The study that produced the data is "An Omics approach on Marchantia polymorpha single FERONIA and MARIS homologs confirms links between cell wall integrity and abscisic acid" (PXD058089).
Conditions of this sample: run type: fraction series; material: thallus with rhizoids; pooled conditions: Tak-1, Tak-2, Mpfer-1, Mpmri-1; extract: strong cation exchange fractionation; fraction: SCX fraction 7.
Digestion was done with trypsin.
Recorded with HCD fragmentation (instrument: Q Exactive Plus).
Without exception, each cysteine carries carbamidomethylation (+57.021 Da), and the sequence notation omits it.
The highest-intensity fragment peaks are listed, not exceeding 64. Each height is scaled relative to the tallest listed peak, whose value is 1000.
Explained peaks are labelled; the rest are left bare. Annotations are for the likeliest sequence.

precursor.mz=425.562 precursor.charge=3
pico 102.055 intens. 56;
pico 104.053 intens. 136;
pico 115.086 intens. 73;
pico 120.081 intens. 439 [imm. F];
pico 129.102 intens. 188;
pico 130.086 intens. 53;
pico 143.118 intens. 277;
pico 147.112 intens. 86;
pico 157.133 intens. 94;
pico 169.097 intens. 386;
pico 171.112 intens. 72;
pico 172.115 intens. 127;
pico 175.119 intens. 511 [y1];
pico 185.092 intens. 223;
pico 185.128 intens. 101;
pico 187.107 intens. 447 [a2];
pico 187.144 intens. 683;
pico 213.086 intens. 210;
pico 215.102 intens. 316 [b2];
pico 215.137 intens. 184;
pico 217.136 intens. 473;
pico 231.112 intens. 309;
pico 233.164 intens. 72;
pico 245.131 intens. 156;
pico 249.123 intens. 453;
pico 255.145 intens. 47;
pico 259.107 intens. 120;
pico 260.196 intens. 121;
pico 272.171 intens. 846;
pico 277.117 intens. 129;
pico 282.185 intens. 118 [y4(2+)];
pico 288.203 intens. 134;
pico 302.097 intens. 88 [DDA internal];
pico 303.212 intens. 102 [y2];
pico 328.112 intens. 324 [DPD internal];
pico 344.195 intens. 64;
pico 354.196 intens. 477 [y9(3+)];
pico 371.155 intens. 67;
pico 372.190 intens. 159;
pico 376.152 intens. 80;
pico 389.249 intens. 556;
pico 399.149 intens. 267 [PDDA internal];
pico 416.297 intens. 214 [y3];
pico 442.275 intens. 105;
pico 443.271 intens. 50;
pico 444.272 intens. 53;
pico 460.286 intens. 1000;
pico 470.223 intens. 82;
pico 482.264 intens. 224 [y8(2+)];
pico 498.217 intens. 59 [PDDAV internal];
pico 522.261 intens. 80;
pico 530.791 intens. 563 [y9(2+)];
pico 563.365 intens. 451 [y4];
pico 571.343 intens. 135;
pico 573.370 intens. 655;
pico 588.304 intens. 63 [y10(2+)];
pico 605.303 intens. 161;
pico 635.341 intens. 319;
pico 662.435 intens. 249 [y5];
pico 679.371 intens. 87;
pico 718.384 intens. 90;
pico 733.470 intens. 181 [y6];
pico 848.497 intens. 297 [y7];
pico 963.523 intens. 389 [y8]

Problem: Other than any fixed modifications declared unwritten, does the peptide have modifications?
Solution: The answer is no.

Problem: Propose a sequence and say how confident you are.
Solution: VDPDDAVFLKR (0.99)